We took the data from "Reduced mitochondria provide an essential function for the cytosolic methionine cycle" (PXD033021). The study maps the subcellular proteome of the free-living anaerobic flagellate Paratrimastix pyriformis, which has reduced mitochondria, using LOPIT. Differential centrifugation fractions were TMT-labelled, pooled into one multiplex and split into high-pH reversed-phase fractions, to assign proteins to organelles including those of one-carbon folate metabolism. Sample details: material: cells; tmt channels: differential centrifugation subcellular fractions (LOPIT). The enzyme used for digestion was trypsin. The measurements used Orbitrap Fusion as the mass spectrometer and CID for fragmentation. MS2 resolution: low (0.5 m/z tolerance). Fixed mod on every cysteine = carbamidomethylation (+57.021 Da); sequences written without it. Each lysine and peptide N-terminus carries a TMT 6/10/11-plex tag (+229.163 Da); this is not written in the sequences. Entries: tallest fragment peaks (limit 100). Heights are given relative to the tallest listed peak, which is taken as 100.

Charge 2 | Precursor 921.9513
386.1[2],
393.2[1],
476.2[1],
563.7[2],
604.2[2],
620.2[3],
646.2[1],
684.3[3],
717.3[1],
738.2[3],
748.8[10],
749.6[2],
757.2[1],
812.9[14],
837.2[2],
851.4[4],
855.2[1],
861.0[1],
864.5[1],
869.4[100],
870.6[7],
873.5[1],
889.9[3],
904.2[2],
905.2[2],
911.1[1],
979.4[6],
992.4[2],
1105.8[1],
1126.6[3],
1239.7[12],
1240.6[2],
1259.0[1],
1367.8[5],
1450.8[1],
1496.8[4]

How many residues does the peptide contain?
Residue count: 13.

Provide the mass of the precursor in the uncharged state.
Neutral mass: 1841.888 Da; formula: (m/z − 1.00728) × 2.

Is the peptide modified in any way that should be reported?
Yes - oxidation on M7.

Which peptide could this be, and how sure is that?
YCGQLQM(ox)IQEQIS (confident)

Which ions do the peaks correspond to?
476.2 y4
738.2 b4
851.4 b5
979.4 b6
1126.6 b7
1239.7 b8
1240.6 b8 isotope
1367.8 b9
1496.8 b10

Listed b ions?
b4, b5, b6, b7, b8, b9 and b10.

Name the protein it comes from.
Keratin, type I cytoskeletal 9 (KRT9, P35527, Homo sapiens), residues 405 to 417.

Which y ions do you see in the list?
y4.